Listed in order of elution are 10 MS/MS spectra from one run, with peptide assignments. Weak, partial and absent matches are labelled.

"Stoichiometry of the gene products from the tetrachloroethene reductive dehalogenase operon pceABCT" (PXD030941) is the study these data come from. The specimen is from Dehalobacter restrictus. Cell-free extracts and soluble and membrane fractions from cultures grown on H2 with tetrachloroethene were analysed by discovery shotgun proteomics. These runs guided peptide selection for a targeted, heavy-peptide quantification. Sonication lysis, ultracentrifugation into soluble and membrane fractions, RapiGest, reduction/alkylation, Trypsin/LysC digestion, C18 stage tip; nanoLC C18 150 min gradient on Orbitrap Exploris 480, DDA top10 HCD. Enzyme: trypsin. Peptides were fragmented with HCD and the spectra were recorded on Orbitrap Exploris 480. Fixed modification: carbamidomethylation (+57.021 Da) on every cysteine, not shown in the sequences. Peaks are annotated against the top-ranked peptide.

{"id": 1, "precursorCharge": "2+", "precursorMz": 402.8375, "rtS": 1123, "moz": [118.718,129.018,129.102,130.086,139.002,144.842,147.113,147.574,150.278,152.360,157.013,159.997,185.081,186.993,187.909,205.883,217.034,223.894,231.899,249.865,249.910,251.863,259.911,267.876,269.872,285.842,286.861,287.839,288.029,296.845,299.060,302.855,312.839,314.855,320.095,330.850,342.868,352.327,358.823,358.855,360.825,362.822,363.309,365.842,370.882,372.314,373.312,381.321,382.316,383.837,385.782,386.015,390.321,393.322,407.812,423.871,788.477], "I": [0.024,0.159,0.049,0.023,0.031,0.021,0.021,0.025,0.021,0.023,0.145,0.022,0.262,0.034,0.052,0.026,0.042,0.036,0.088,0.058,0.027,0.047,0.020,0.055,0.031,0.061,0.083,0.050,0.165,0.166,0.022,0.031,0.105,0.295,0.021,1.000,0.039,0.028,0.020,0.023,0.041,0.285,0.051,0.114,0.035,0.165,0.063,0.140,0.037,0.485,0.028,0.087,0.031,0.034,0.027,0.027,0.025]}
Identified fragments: no ion series assigned
Candidate: not identified

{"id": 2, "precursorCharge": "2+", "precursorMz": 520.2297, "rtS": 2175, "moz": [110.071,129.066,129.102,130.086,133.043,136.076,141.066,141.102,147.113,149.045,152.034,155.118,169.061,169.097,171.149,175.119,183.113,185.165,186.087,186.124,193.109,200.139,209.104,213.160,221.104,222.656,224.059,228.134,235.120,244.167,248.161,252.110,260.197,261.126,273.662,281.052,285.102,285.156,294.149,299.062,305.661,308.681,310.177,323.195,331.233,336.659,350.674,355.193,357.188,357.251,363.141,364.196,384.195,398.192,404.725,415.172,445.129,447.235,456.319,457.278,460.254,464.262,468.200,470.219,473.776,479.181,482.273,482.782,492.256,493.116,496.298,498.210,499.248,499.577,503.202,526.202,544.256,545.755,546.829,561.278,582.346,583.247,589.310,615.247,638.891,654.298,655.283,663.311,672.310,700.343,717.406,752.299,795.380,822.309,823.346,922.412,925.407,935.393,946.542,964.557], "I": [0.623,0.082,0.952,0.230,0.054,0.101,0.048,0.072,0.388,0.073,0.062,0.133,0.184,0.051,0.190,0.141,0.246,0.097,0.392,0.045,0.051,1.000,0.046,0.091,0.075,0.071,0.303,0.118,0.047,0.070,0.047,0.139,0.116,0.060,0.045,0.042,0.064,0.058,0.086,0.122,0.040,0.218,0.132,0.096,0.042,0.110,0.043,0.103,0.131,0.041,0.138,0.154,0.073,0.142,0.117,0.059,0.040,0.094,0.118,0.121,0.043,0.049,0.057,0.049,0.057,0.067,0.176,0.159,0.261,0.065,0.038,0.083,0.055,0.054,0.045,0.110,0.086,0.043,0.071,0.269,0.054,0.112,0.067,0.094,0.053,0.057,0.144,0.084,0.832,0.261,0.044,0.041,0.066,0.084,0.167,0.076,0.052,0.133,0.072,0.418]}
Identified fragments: no ion series assigned
Candidate: unknown
Part of the spectrum fits: HM(+15.99)GKPAVCGCDALK, charge 3, m/z 520.58; its peaks: 147.113 = y1; 260.197 = y2; 285.102 = b2; 331.233 = y3; 470.219 = b4; 663.311 = y6; 823.346 = y7; 922.412 = y8

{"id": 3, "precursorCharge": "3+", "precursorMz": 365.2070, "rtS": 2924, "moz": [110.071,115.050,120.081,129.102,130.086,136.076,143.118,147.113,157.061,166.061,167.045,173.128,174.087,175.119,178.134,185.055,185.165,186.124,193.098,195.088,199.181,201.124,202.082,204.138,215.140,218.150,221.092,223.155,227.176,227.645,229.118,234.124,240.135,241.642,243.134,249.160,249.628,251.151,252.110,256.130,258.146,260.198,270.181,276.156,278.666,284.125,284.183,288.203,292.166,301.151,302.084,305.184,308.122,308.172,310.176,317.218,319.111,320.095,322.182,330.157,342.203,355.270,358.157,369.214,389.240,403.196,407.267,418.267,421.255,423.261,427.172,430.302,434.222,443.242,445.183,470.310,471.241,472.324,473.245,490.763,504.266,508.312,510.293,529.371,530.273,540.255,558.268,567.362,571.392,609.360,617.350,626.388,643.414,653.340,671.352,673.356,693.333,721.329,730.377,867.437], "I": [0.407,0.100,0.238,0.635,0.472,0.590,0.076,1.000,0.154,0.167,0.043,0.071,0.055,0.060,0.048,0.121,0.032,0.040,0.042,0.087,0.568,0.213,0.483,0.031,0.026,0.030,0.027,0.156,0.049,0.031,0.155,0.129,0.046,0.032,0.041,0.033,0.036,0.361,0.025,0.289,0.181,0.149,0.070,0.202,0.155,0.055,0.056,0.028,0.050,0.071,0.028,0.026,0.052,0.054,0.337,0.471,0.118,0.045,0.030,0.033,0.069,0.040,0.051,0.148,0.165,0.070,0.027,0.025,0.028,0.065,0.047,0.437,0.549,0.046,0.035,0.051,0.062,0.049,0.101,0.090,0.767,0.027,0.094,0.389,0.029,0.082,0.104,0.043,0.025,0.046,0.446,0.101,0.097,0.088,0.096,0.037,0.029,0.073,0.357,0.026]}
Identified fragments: 147.113 = y1 +K; 310.176 = y2 +Y; 423.261 = y3 +L; 510.293 = y4 +S; 673.356 = y5 +Y; 730.377 = y6 +G; 867.437 = y7 +H; 434.222 = y7²⁺; 490.763 = y8²⁺ +L; 227.176 = b2 +IL; 421.255 = b4 +HG; 671.352 = b6 +YS; 129.102 = y1-H2O; 130.086 = y1-NH3; 292.166 = y2-H2O; 653.340 = b6-H2O; 199.181 = a2; 308.122 = GYS internal; 308.172 = LHG internal; 445.183 = HGYS internal; 110.071 = H immonium; 136.076 = Y immonium
Candidate: ILHGYSLYK - 0.99
Cleavages seen: 8 of 8
Protein match: DNA polymerase I (polA, A0A857DJX1)

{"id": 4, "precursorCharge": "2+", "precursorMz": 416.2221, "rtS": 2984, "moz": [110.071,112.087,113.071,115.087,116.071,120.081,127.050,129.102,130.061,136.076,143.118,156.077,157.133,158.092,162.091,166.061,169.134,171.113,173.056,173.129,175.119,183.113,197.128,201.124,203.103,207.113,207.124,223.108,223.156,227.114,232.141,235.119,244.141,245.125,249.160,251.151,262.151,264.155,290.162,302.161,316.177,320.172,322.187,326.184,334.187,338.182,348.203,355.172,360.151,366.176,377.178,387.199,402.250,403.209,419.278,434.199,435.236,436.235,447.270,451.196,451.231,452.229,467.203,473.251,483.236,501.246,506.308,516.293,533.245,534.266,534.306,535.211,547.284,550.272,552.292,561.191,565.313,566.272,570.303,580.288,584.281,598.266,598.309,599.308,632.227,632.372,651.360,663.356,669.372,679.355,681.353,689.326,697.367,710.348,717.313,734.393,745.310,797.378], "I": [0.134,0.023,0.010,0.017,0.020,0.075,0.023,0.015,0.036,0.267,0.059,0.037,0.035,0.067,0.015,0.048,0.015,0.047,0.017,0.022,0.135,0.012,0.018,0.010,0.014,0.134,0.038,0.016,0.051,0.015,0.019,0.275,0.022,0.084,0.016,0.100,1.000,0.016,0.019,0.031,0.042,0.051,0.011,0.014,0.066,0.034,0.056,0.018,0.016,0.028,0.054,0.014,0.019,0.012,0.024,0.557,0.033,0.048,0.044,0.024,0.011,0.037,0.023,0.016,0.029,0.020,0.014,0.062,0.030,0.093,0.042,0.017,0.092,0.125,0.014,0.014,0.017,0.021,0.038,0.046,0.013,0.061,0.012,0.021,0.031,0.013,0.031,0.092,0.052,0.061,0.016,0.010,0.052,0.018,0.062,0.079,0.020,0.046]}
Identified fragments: no ion series assigned
Candidate: unidentified
Part of the spectrum fits: VPHLSYIGDSR, charge 3, m/z 415.22; its peaks: 175.119 = y1; 197.128 = b2; 262.151 = y2; 334.187 = b3; 377.178 = y3; 434.199 = y4; 447.270 = b4; 534.306 = b5; 547.284 = y5; 697.367 = b6; 710.348 = y6; 797.378 = y7

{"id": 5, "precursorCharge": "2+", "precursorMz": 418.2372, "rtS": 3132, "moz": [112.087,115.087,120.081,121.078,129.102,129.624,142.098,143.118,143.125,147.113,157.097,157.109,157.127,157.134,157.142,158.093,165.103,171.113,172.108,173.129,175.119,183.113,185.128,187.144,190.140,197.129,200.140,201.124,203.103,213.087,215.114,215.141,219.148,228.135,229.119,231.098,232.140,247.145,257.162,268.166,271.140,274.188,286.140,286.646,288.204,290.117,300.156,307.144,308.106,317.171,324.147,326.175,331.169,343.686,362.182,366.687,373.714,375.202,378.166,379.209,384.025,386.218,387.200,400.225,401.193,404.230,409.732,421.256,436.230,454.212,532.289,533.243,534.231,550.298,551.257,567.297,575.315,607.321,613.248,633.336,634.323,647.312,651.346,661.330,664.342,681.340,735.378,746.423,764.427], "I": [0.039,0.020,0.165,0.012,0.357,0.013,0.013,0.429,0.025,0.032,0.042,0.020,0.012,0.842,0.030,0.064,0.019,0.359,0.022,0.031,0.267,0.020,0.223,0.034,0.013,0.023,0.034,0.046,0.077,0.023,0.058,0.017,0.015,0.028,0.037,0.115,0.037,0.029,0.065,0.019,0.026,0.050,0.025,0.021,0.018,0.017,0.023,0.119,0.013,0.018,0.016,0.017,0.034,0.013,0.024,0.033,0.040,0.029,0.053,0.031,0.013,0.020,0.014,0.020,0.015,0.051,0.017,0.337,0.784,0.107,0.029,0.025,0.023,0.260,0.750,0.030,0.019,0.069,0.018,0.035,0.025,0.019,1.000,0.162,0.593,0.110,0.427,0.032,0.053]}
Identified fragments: 175.119 = y1 +R; 274.188 = y2 +V; 421.256 = y3 +F; 550.298 = y4 +E; 651.346 = y5 +T; 326.175 = y5²⁺; 764.427 = y6 +L; 185.128 = b2 +AL; 157.109 = y1-H2O; 158.093 = y1-NH3; 257.162 = y2-NH3; 404.230 = y3-NH3; 532.289 = y4-H2O; 633.336 = y5-H2O; 634.323 = y5-NH3; 317.171 = y5-H2O²⁺; 746.423 = y6-H2O; 373.714 = y6-H2O²⁺; 268.166 = b3-H2O; 157.134 = a2; 378.166 = TEF internal; 112.087 = R-NH3 immonium; 120.081 = F immonium
Candidate: ALTEFVR - 0.98
Cleavages seen: 6 of 6
Protein match: Dihydroorotase (pyrC, A0A857DKP7)

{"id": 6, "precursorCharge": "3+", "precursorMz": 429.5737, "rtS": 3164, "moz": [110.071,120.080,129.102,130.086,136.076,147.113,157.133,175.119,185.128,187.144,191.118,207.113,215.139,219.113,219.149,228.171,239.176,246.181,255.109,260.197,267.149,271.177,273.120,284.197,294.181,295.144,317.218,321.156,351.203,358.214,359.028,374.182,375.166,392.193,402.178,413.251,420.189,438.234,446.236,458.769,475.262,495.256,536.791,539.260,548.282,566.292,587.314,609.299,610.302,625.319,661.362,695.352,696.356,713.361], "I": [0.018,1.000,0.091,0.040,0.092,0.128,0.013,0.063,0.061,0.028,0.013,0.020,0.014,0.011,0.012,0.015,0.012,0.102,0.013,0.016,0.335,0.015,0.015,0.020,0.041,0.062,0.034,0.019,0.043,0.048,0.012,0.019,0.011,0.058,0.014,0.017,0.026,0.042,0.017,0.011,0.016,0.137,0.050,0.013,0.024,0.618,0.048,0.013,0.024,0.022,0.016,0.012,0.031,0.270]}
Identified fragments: no ion series assigned
Candidate: unassigned

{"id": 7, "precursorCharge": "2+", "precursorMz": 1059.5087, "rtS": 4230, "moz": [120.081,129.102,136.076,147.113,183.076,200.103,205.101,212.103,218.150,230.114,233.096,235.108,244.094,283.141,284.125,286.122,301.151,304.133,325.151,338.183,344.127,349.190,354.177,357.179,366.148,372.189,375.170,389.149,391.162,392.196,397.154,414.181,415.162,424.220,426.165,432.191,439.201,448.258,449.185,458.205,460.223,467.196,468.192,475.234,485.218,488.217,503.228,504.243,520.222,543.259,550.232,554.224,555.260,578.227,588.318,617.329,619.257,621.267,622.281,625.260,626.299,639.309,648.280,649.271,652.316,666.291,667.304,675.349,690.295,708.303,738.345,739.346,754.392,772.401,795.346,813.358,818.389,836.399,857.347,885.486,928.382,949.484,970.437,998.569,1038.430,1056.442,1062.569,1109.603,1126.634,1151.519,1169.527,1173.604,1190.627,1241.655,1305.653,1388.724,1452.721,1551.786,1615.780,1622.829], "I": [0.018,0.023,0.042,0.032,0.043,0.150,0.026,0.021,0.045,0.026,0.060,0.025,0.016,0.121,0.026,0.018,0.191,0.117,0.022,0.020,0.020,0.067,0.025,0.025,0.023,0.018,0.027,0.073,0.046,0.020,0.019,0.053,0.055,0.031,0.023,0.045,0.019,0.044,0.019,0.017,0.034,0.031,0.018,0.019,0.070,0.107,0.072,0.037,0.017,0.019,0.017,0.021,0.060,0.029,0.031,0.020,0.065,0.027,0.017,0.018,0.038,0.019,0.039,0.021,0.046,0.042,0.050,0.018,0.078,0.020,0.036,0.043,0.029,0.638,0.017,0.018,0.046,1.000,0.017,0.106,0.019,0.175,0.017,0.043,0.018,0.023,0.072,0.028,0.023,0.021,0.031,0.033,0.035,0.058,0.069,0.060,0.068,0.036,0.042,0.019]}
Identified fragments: 147.113 = y1 +K; 218.150 = y2 +A; 349.190 = y3 +M; 448.258 = y4 +V; 652.316 = y6 +GM(+15.99); 739.346 = y7 +S; 836.399 = y8 +P; 949.484 = y9 +I; 1062.569 = y10 +L; 1190.627 = y11 +Q; 1305.653 = y12 +D; 1452.721 = y13 +F; 1615.780 = y14 +Y; 200.103 = b2 +AQ; 301.151 = b3 +T; 432.191 = b4 +M; 503.228 = b5 +A; 666.291 = b6 +Y; 813.358 = b7 +F; 928.382 = b8 +D; 1056.442 = b9 +Q; 1169.527 = b10 +L; 129.102 = y1-H2O; 588.318 = y6-CH4SO; 675.349 = y7-CH4SO; 772.401 = y8-CH4SO; 818.389 = y8-H2O; 885.486 = y9-CH4SO; 998.569 = y10-CH4SO; 1126.634 = y11-CH4SO; 1173.604 = y11-NH3; 1241.655 = y12-CH4SO; 1388.724 = y13-CH4SO; 1551.786 = y14-CH4SO; 1622.829 = y15-CH4SO; 183.076 = b2-NH3; 283.141 = b3-H2O; 284.125 = b3-NH3; 414.181 = b4-H2O; 415.162 = b4-NH3; 485.218 = b5-H2O; 648.280 = b6-H2O; 795.346 = b7-H2O; 1038.430 = b9-H2O; 1151.519 = b10-H2O; 475.234 = a5; 205.101 = TM-CO internal; 212.103 = QT-H2O internal; 230.114 = QT internal; 233.096 = TM internal; 235.108 = AY internal; 244.094 = DQ internal; 286.122 = TMA-H2O internal; 304.133 = TMA internal; 357.179 = DQL internal; 366.148 = MAY internal; 389.149 = PSGM(+15.99) internal; 391.162 = FDQ internal; 426.165 = YFD internal; 449.185 = M(+15.99)VMA internal; 467.196 = TMAY internal; 488.217 = PSGM(+15.99)V internal; 504.243 = FDQL internal; 554.224 = YFDQ internal; 619.257 = PSGM(+15.99)VM internal; 120.081 = F immonium; 136.076 = Y immonium
Candidate: AQTMAYFDQLIPSGM(+15.99)VMAK - 0.99
Cleavages seen: 16 of 18
Protein match: 2-hydroxyacyl-CoA dehydratase (GQ588_12615, A0A857DJ96)

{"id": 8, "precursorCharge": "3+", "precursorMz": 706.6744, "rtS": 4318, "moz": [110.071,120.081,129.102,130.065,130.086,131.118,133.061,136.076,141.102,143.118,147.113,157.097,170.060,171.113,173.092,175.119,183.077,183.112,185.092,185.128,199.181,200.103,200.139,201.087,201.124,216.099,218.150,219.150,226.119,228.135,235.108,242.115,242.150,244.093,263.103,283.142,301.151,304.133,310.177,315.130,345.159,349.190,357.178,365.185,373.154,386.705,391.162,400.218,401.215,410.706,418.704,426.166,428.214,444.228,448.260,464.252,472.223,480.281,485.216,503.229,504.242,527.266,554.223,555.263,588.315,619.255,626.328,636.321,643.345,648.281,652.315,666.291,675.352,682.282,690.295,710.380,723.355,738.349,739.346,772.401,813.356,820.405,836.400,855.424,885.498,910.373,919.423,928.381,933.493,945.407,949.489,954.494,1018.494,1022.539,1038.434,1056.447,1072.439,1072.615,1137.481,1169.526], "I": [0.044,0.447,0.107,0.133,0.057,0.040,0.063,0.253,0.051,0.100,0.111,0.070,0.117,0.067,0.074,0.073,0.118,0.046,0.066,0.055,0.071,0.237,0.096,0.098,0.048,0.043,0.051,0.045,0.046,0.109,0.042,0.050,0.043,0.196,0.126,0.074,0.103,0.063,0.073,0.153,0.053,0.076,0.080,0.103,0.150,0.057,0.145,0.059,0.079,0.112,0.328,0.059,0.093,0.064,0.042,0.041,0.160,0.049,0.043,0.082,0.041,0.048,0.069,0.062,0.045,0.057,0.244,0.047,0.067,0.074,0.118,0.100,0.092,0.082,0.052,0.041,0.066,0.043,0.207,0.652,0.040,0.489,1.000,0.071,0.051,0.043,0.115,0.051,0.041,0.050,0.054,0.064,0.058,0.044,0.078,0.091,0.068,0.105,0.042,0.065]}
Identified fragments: 147.113 = y1 +K; 218.150 = y2 +A; 349.190 = y3 +M; 448.260 = y4 +V; 652.315 = y6 +GM(+15.99); 739.346 = y7 +S; 836.400 = y8 +P; 418.704 = y8²⁺; 949.489 = y9 +I; 200.103 = b2 +AQ; 301.151 = b3 +T; 503.229 = b5 +MA; 666.291 = b6 +Y; 813.356 = b7 +F; 928.381 = b8 +D; 1056.447 = b9 +Q; 1169.526 = b10 +L; 129.102 = y1-H2O; 130.086 = y1-NH3; 200.139 = y2-H2O; 201.124 = y2-NH3; 588.315 = y6-CH4SO; 675.352 = y7-CH4SO; 772.401 = y8-CH4SO; 386.705 = y8-CH4SO²⁺; 183.077 = b2-NH3; 283.142 = b3-H2O; 485.216 = b5-H2O; 648.281 = b6-H2O; 910.373 = b8-H2O; 1038.434 = b9-H2O; 242.115 = PSG internal; 304.133 = TMA internal; 357.178 = DQL internal; 391.162 = FDQ internal; 426.166 = YFD internal; 504.242 = FDQL internal; 554.223 = YFDQ internal; 619.255 = PSGM(+15.99)VM internal; 120.081 = F immonium; 136.076 = Y immonium
Candidate: AQTMAYFDQLIPSGM(+15.99)VMAK - 0.55; alternatively AQTMAYFDQLIPSGMVM(+15.99)AK - 0.45
The fragments leave the site open.
Protein match: 2-hydroxyacyl-CoA dehydratase (GQ588_12615, A0A857DJ96)

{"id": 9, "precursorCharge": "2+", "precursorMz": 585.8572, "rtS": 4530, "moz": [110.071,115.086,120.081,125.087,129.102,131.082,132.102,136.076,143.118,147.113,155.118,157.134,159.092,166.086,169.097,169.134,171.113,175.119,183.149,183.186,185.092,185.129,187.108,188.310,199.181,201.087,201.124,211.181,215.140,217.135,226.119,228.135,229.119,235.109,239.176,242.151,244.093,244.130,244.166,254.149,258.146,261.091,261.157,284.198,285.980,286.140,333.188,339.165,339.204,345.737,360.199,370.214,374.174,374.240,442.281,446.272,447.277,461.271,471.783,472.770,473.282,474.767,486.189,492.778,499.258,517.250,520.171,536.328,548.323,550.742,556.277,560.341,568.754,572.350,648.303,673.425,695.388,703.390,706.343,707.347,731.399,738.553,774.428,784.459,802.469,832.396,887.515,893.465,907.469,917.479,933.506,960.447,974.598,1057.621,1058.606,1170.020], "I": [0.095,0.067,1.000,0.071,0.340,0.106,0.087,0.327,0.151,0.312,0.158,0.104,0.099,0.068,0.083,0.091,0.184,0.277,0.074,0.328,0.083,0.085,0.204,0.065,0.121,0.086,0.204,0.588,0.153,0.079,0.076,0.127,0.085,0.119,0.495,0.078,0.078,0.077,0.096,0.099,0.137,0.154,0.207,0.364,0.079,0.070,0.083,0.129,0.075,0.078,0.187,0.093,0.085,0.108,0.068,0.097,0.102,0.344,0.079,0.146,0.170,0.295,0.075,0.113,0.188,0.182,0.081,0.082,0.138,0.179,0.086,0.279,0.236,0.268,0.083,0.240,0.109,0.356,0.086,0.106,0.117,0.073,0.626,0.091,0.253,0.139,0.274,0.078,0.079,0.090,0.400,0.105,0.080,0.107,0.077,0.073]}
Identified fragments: 175.119 = y1 +R; 360.199 = y4 +GAG; 473.282 = y5 +L; 572.350 = y6 +V; 703.390 = y7 +M; 774.428 = y8 +A; 887.515 = y9 +L; 1057.621 = y11 +GL; 171.113 = b2 +IG; 284.198 = b3 +L; 143.118 = a2
Candidate: IGLLAMVLGAGR - 0.99
Cleavages seen: 9 of 11
Protein match: Pyrimidine-nucleoside phosphorylase (GQ588_07025, A0A857DI64)

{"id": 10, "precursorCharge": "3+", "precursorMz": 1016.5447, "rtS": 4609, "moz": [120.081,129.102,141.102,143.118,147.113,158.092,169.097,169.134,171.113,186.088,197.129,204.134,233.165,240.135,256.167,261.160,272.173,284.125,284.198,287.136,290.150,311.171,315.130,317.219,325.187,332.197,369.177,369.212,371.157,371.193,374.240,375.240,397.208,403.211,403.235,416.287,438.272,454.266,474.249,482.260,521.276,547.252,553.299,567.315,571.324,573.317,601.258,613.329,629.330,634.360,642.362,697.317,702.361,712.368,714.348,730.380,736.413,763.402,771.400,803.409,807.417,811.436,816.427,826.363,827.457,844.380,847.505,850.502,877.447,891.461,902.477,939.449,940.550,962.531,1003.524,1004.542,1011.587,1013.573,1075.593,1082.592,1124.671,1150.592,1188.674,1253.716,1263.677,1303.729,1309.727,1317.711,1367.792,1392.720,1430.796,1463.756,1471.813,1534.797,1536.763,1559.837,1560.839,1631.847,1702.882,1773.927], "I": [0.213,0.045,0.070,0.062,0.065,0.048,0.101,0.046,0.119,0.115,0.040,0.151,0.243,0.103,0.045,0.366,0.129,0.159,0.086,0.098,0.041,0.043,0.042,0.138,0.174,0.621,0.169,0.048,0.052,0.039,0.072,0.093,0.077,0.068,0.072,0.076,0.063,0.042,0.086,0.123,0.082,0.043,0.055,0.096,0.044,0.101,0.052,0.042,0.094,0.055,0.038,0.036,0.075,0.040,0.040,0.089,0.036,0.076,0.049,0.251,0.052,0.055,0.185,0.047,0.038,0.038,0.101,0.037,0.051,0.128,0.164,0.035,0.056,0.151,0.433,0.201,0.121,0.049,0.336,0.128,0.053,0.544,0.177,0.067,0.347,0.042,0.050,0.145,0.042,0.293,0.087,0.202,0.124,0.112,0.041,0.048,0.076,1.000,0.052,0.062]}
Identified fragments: 147.113 = y1 +K; 204.134 = y2 +G; 317.219 = y3 +I; 416.287 = y4 +V; 847.505 = y8; 962.531 = y9 +D; 1303.729 = y12 +DII; 1471.813 = y14 +PA; 736.413 = y14²⁺; 171.113 = b2 +AV; 284.198 = b3 +I; 850.502 = b8; 1013.573 = b9 +Y; 129.102 = y1-H2O; 143.118 = a2; 120.081 = F immonium
Candidate: AVIPVQLEYFSNQSPADIIDGQFVVIGK - 0.90
Cleavages seen: 12 of 27
Protein match: Uncharacterized protein (GQ588_01945, A0A857DF49)